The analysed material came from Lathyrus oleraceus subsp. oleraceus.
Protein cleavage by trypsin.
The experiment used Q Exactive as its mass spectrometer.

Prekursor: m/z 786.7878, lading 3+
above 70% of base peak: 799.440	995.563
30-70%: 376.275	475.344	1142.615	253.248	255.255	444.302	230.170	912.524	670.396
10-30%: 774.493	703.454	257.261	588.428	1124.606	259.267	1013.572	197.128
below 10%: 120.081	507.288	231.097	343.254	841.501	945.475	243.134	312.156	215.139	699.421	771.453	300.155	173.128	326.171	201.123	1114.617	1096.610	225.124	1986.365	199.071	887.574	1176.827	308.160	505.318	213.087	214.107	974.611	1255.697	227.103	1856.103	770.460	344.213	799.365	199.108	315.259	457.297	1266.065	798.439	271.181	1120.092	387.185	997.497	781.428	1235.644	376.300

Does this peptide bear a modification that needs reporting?
Yes, a TMT 6/10/11-plex tag on the N-terminus and a TMT 6/10/11-plex tag on K17.

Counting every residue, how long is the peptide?
17 residues in total.

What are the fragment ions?
internal SL-CO at 173.128 | internal LT-H2O at 197.128 | internal TP at 199.108 | internal SL at 201.123 | internal TE-H2O at 213.087 | internal LT at 215.139 | internal EL-H2O at 225.124 | internal PE at 227.103 | tag ion at 230.170 | internal TE at 231.097 | internal EL at 243.134 | internal LAD at 300.155 | a1 at 315.259 | b1 at 343.254 | y1 at 376.275 | internal SLAD at 387.185 | b2 at 444.302 | y2 at 475.344 | y3 at 588.428 | b4 at 670.396 | y4 at 703.454 | y12-H2O(2+) at 771.453 | y5 at 774.493 | b5-H2O at 781.428 | b5 at 799.440 | y6 at 887.574 | b6 at 912.524 | y7 at 974.611 | b7-H2O at 995.563 | b7 at 1013.572 | a8 at 1114.617 | b8-H2O at 1124.606 | b8 at 1142.615 | b9 at 1255.697

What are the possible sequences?
(tmt)-LTPEELTEIESLADIVK(tmt) [99%]

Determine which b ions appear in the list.
b1, b2, b4, b5, b6, b7, b8 and b9.

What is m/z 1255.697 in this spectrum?
m/z 1255.697 represents b9, namely the first 9 residues (LTPEELTEI), charge 1+.